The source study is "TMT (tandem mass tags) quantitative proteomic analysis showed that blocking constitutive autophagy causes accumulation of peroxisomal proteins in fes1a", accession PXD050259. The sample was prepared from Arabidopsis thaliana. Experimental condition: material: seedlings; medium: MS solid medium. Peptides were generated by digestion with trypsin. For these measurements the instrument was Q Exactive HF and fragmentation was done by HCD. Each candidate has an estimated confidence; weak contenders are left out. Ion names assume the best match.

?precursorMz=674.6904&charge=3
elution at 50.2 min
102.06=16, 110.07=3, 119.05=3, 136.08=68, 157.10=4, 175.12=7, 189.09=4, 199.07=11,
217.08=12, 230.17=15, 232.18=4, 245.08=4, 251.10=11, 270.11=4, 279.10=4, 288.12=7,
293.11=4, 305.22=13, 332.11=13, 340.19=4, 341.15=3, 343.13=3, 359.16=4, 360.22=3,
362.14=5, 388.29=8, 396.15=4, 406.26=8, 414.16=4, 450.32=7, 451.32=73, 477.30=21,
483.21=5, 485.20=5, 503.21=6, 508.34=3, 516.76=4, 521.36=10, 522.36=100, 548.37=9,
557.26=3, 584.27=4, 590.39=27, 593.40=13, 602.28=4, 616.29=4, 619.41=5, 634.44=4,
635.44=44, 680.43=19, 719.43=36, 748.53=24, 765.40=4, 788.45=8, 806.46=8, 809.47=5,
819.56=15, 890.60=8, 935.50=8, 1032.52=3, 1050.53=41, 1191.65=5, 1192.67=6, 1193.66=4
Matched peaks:
- immonium E, 102.06
- immonium Y, 136.08
- internal-ES-CO, 189.09
- internal-ES-H2O, 199.07
- internal-ES, 217.08
- internal-ED, 245.08
- internal-DY-CO, 251.10
- internal-ESA-H2O, 270.11
- internal-DY, 279.10
- internal-ESA, 288.12
- internal-YE, 293.11
- tag ion, 305.22
- internal-SED, 332.11
- internal-ESAA, 359.16
- b1, 406.26
- y1, 451.32
- b2, 477.30
- y2, 522.36
- b3, 590.39
- y3, 593.40
- y4, 680.43
- b4, 719.43
- b5-H2O, 788.45
- b5, 806.46
- y5, 809.47
- b6, 935.50
- b7-H2O, 1032.52
- b7, 1050.53
Peptide call: [TMTpro]-TALESEDYESAAK[TMTpro] (very high, 99%)
Modifications: a TMTpro tag on the N-terminus and a TMTpro tag on K13; Chemical formula: C75[13C]14H142N16[15N]4O32; Error: +2.2 ppm; Neutral mass: 2021.049 Da; Residues the ladder does not order: none